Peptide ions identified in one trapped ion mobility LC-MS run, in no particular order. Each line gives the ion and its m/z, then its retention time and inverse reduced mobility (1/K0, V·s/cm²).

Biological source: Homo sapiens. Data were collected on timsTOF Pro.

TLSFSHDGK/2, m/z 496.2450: 19.8 min, 1/K0 0.862
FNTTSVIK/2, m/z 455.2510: 35.0 min, 1/K0 0.810
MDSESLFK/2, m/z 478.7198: 43.1 min, 1/K0 0.818
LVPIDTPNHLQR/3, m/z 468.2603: 40.7 min, 1/K0 0.803
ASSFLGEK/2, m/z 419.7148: 26.7 min, 1/K0 0.770
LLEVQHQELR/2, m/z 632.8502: 33.8 min, 1/K0 0.964
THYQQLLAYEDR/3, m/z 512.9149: 41.8 min, 1/K0 0.820
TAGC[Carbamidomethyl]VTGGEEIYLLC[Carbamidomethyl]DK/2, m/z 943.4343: 63.5 min, 1/K0 1.140
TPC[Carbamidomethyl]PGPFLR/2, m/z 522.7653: 43.3 min, 1/K0 0.845
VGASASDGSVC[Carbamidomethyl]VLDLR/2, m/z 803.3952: 58.2 min, 1/K0 1.039
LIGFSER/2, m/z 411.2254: 40.1 min, 1/K0 0.797
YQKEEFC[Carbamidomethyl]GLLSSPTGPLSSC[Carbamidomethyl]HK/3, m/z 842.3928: 56.5 min, 1/K0 1.020
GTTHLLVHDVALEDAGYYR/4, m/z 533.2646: 54.7 min, 1/K0 0.857
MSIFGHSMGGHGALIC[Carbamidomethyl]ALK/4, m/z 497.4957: 62.7 min, 1/K0 0.887
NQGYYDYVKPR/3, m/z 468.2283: 33.9 min, 1/K0 0.794
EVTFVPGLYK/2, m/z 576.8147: 62.1 min, 1/K0 0.890
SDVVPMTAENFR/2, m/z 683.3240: 52.1 min, 1/K0 0.964
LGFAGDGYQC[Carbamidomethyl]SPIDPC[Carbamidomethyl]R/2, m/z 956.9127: 60.2 min, 1/K0 1.124
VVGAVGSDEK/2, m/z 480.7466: 17.0 min, 1/K0 0.817
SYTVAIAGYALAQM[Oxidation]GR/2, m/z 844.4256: 65.5 min, 1/K0 1.187
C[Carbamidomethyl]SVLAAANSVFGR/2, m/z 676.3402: 65.8 min, 1/K0 0.967
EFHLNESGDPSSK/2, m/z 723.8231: 29.4 min, 1/K0 0.980
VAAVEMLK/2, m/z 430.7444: 40.2 min, 1/K0 0.795
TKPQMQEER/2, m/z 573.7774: 1.6 min, 1/K0 0.874
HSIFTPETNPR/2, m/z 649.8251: 31.3 min, 1/K0 0.974
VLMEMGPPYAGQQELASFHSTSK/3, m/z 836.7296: 65.8 min, 1/K0 0.972
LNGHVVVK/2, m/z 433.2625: 14.8 min, 1/K0 0.812
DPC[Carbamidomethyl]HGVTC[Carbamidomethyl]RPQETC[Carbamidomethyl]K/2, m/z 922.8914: 18.4 min, 1/K0 1.116
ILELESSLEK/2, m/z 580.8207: 54.2 min, 1/K0 0.927
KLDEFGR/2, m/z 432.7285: 21.0 min, 1/K0 0.807
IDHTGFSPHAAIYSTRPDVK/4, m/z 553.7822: 39.6 min, 1/K0 0.885